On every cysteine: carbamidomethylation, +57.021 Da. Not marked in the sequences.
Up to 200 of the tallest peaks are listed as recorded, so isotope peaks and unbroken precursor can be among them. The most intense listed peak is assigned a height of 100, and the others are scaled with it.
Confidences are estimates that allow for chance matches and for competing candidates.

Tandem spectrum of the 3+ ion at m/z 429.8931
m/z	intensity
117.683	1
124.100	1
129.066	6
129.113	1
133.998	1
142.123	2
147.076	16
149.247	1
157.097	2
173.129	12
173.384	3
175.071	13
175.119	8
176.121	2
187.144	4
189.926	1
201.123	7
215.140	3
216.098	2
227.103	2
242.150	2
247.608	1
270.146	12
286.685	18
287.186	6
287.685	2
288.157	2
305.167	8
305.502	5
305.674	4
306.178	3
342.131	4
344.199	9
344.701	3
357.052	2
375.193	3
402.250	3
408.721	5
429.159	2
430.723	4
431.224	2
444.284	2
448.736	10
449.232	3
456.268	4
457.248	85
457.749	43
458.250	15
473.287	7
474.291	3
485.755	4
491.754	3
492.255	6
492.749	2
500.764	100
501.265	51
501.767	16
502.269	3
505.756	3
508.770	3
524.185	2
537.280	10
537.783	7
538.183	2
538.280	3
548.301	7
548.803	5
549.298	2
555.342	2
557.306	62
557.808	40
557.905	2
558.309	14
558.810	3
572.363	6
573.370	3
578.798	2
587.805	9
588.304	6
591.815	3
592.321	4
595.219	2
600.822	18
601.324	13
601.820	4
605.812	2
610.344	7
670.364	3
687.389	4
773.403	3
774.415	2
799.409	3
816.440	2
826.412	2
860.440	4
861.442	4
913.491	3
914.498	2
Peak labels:
* 175.119 = y1 +R
* 473.287 = y4 +AAR
* 572.363 = y5 +V
* 286.685 = y5^2
* 687.389 = y6 +D
* 344.199 = y6^2
* 816.440 = y7 +E
* 408.721 = y7^2
* 913.491 = y8 +P
* 457.248 = y8^2
* 500.764 = y9^2 +S
* 557.306 = y10^2 +L
* 600.822 = y11^2 +S
* 175.071 = b2 +SS
* 288.157 = b3 +L
* 375.193 = b4 +S
* 456.268 = y4-NH3
* 555.342 = y5-NH3
* 670.364 = y6-NH3
* 799.409 = y7-NH3
* 448.736 = y8-NH3^2
* 491.754 = y9-H2O^2
* 492.255 = y9-NH3^2
* 548.301 = y10-H2O^2
* 591.815 = y11-H2O^2
* 270.146 = b3-H2O
* 147.076 = a2
* 173.129 = SL-CO internal
* 201.123 = SL internal
* 227.103 = PE internal
* 242.150 = VAA internal
* 342.131 = PED internal
* 129.113 = immonium R
* 176.121 = y1 isotope
* 287.186 = y5^2 isotope
* 287.685 = y5^2 2nd isotope
* 344.701 = y6^2 isotope
* 457.749 = y8^2 isotope
* 458.250 = y8^2 2nd isotope
* 474.291 = y4 isotope
* 501.265 = y9^2 isotope
* 501.767 = y9^2 2nd isotope
* 502.269 = y9^2 3rd isotope
* 548.803 = y10-H2O^2 isotope
* 557.808 = y10^2 isotope
* 558.309 = y10^2 2nd isotope
* 558.810 = y10^2 3rd isotope
* 573.370 = y5 isotope
* 592.321 = y11-H2O^2 isotope
* 601.324 = y11^2 isotope
* 914.498 = y8 isotope
What it could be:
1) SSLSPEDVAARR	0.99
PTMs: none
Chemical formula: C52H90N18O20
Backbone bonds with an ion: 9 of 11
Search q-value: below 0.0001
Protein match: 2,3,4,5-tetrahydropyridine-2,6-dicarboxylate N-succinyltransferase (dapD, A0A0D8FWR3)
Organism: Ferrimicrobium acidiphilum
Precursor neutral mass: 1286.657 Da
Further peaks fit a co-eluting peptide: ITGGVSYHAVAGR [z=3] - b2 215.140, y4 402.250, y6 610.344, y7 773.403, y8 860.440

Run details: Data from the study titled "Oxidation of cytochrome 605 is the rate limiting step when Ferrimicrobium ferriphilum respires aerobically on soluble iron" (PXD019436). Sample from Ferrimicrobium acidiphilum DSM 19497. Sample conditions: strain: DSM 19497; material: cells. Enzyme: trypsin. These are HCD spectra acquired on Orbitrap Fusion.